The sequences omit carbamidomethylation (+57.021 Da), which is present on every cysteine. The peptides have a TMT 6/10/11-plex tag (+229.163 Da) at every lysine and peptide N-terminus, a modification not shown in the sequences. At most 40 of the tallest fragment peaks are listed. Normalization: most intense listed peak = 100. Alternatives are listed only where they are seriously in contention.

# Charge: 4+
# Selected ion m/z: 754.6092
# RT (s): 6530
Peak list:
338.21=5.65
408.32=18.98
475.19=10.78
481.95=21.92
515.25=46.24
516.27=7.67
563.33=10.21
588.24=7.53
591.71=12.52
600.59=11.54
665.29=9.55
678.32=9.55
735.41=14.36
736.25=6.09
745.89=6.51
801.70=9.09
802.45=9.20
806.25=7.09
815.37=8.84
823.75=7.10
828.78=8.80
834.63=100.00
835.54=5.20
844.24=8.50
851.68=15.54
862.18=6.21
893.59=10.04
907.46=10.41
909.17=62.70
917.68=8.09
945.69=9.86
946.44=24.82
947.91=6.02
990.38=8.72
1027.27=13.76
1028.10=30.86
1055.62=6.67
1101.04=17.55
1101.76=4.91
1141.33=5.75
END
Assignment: LGDYHFYGFGTDVDYETAFIHYR (99%)
Chemical formula: C140[13C]4H192N31[15N]O40
Backbone bonds with an ion: 16 of 22
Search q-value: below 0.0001
Fragment annotation: [(338.21, "y_2"), (408.32, "b_5++"), (475.19, "y_3"), (481.95, "b_6++"), (515.25, "b_3"), (516.27, "b_3 M+1"), (563.33, "b_7++ or y_14+++"), (588.24, "y_4"), (591.71, "b_8++"), (665.29, "b_9++"), (678.32, "b_4"), (735.41, "y_5"), (736.25, "y_5 M+1"), (801.70, "b_12++"), (815.37, "b_5 or y_13++"), (834.63, "y_20+++"), (844.24, "y_14++"), (851.68, "b_13++"), (893.59, "b_21+++"), (907.46, "y_7"), (909.17, "b_14++"), (917.68, "y_15++"), (947.91, "b_22+++"), (990.38, "b_15++"), (1027.27, "y_17++"), (1101.04, "y_18++")]

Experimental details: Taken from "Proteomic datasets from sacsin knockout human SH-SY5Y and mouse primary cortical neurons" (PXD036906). Taxon: Mus musculus. enzyme=trypsin. MS/MS fragmentation: CID. Fragments were measured at unit resolution, so match them within 0.5 m/z.